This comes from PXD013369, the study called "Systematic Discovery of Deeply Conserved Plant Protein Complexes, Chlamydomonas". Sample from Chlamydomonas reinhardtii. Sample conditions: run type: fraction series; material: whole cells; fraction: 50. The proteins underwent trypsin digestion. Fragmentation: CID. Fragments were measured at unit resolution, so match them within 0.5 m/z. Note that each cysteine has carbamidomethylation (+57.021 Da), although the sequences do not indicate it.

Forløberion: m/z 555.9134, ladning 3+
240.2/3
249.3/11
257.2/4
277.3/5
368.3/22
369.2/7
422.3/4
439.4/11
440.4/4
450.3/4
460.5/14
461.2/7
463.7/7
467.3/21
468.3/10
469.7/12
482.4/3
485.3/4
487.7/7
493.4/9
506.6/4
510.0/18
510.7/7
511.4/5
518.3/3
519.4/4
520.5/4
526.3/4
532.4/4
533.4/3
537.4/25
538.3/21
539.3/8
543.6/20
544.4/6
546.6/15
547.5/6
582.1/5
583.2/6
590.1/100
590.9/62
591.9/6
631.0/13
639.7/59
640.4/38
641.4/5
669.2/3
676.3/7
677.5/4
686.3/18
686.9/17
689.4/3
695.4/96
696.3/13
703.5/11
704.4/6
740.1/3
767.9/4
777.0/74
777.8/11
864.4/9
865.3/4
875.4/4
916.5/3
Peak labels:
y6	676.3
y8	864.4
y9++	482.4
y11++	631.0
y12++	695.4
y13++	777.0
b2	277.3
a2	249.3
y12-H2O++ or b5-NH3	686.3
y6 iso1	677.5
y8 iso1	865.3
Likeliest peptide: IYECHVGMSSEEPK (0.98)
Modifications: only the fixed ones | Elemental formula: C70H108N18O25S2 | Theoretical neutral mass: 1664.7174 Da | Precursor mass error: +0.6 ppm | Cleavages seen: 6 of 13 | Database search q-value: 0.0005 | Order taken from the database: C4-H5, G7-M8, S9-K14